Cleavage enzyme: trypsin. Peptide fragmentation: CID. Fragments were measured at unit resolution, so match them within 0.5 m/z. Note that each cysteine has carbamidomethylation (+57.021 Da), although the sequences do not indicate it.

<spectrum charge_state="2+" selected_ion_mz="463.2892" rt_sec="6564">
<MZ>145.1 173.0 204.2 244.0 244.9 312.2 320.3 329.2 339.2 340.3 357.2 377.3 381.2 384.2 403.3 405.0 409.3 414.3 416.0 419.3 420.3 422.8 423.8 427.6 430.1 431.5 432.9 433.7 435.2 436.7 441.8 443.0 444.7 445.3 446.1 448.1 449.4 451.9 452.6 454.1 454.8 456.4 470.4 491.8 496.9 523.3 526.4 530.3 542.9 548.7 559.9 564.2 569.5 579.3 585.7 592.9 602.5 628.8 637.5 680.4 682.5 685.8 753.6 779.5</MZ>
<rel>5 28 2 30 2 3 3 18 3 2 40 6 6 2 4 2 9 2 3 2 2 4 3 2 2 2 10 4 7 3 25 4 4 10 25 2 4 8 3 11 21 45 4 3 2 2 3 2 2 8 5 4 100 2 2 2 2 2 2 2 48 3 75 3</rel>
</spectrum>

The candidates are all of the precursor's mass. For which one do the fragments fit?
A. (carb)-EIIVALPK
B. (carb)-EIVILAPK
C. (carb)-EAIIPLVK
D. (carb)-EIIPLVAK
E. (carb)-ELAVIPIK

Answer: C
Matched b and y ion counts: 9 for A, 7 for B, 11 for C, 6 for D and 9 for E.

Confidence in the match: 90%
Interpreted peaks: {"a1": 145.1, "b1": 173.0, "b2": 244.0, "a3": 329.2, "b3-H2O": 339.2, "b3": 357.2, "y7++": 377.3, "precursor-H2O++": 454.1, "y4": 456.4, "b4": 470.4, "y5": 569.5, "b6": 680.4, "y6": 682.5, "y7": 753.6, "b7": 779.5}